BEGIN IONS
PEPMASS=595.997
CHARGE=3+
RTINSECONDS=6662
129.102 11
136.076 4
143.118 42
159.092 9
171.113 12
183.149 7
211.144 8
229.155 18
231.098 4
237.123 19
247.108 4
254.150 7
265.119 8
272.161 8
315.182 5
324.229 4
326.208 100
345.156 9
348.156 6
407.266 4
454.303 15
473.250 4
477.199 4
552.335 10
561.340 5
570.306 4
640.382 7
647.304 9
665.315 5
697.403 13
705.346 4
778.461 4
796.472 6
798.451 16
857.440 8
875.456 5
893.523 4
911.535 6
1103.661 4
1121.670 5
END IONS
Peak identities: [(229.155, "y2 +PL"), (326.208, "y3 +P"), (454.303, "y4 +K"), (640.382, "y5 +W"), (697.403, "y6 +G"), (798.451, "y7 +T"), (911.535, "y8 +L"), (1121.670, "y10 +PL"), (561.340, "y10++"), (171.113, "b2 +GI"), (272.161, "b3 +T"), (665.315, "b6 +YTE"), (875.456, "b8 +PL"), (211.144, "y2-H2O"), (893.523, "y8-H2O"), (1103.661, "y10-H2O"), (552.335, "y10-H2O++"), (254.150, "b3-H2O"), (647.304, "b6-H2O"), (857.440, "b8-H2O"), (143.118, "a2"), (231.098, "int. TE"), (237.123, "int. TY-CO"), (247.108, "int. TY-H2O"), (265.119, "int. TY"), (315.182, "int. WK"), (324.229, "int. PLL"), (345.156, "int. TGW"), (473.250, "int. TGWK"), (136.076, "imm Y"), (159.092, "imm W")]
Suggested sequence: GITYTEPLLTGWKPPL (near certain)
Share of listed intensity explained: 88%
Backbone bonds with an ion: 10 of 15
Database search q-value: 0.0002
Protein match: DEAD-box ATP-dependent RNA helicase 35 (RH35, Q9LU46)
Position in protein: 100-115
Species: Arabidopsis thaliana
Precursor neutral mass: 1784.969 Da

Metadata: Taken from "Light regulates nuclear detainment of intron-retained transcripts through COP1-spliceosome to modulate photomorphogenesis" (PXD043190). Source organism: Arabidopsis thaliana. Digested with trypsin. Data were collected with HCD fragmentation on Orbitrap Fusion.